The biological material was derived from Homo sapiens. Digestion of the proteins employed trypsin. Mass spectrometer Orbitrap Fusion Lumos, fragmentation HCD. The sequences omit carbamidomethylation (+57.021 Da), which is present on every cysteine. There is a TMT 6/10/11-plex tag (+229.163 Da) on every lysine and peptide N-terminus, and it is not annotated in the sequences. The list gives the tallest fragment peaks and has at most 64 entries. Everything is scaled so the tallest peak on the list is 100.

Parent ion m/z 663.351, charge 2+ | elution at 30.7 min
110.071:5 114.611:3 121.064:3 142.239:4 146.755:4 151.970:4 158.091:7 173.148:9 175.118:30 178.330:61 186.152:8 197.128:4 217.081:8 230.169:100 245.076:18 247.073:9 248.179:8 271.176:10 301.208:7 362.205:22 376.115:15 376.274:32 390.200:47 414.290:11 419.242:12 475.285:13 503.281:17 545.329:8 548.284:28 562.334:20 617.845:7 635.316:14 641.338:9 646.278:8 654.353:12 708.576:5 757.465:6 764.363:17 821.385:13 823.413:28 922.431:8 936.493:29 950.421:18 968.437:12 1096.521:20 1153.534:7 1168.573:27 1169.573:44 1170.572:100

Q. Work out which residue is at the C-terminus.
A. Lysine, symbol K.

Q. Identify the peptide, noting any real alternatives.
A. CLCTGEK (strong)

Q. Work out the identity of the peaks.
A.
376.27,y1
562.33,y3
823.41,y5
936.49,y6
390.20,b1
503.28,b2
764.36,b4
821.39,b5
950.42,b6
362.21,a1
475.29,a2
635.32,a3
922.43,a6
654.35,p-H2O(2+)
230.17,tag ion

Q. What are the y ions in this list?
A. y1, y3, y5 and y6.